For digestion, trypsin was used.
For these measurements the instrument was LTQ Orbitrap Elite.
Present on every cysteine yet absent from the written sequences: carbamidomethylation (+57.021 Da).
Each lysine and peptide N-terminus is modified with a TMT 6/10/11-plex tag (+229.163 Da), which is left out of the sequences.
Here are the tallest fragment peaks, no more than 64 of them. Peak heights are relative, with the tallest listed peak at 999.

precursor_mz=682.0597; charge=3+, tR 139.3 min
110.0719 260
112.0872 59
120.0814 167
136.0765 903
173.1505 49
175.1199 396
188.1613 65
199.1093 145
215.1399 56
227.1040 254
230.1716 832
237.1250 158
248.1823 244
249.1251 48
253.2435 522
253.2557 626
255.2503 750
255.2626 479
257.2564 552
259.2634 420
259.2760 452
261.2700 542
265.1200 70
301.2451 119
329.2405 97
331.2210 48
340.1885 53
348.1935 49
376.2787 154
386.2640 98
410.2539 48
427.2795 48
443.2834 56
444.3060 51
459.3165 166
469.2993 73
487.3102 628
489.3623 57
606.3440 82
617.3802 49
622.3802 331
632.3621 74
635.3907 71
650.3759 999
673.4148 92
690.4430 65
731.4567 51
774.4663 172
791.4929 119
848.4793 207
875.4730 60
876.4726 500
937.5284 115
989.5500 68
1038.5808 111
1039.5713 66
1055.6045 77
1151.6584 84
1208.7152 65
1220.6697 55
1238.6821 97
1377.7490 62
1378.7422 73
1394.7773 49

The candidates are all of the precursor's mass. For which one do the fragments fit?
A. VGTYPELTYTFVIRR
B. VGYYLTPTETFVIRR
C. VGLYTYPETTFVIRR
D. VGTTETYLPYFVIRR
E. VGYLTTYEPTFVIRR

A, VGTYPELTYTFVIRR.

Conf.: almost certain, 99%
Explained peaks: 112.0872 [imm(R-NH3)], 120.0814 [imm(F)], 136.0765 [imm(Y)], 175.1199 [y(1)+], 230.1716 [cleaved tag], 301.2451 [a(1)+], 329.2405 [b(1)+], 331.2210 [y(2)+], 340.1885 [int(PEL)], 348.1935 [int(TFV)], 386.2640 [b(2)+], 427.2795 [y(3)-NH3+], 444.3060 [y(3)+], 459.3165 [a(3)+], 469.2993 [b(3)-H2O+], 487.3102 [b(3)+], 622.3802 [a(4)+], 632.3621 [b(4)-H2O+], 650.3759 [b(4)+], 673.4148 [y(5)-NH3+], 690.4430 [y(5)+], 774.4663 [y(6)-NH3+], 791.4929 [y(6)+], 848.4793 [a(6)+], 876.4726 [b(6)+], 937.5284 [y(7)-NH3+], 989.5500 [b(7)+], 1038.5808 [y(8)-NH3+], 1055.6045 [y(8)+], 1151.6584 [y(9)-NH3+], 1377.7490 [y(11)-NH3+], 1378.7422 [y(11)-NH3+ 13C], 1394.7773 [y(11)+]